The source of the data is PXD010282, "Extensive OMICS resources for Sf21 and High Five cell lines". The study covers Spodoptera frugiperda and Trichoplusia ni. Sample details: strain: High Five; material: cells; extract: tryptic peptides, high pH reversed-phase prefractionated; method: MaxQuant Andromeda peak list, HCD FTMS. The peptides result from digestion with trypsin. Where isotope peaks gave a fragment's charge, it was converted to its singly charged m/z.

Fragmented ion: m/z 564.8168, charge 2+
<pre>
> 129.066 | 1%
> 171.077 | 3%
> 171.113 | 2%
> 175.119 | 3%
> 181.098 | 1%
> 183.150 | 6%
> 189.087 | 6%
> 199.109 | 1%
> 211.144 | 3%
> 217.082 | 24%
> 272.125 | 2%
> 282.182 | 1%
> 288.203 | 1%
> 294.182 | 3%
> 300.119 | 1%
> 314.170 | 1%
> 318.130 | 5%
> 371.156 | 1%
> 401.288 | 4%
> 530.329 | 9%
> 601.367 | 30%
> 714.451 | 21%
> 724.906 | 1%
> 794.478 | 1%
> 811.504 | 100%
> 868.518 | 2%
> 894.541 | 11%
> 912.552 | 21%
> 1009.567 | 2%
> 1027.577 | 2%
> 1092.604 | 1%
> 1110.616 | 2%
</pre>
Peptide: TDTPLAELLR (secure)
Modifications: none | Molecular formula: C49H85N13O17 | Intensity explained: 94% | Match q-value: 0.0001 | From protein: Conserved oligomeric Golgi complex subunit 7 (LOC113492313, A0A7E5VBA7)
Fragment ions: 811.504 is y7; 601.367 is y5; 217.082 is b2; 714.451 is y6; 912.552 is y8; 894.541 is y8-H2O; 530.329 is y4; 189.087 is a2; 183.150 is internal-PL-CO; 318.130 is b3; 401.288 is y3; 175.119 is y1; 211.144 is internal-PL; 1009.567 is y9-H2O; 1027.577 is y9; 171.113 is internal-TP-CO; 199.109 is internal-TP; 181.098 is internal-TP-H2O; 288.203 is y2; 794.478 is y7-NH3; 300.119 is b3-H2O; 282.182 is internal-PLA; 314.170 is internal-LAE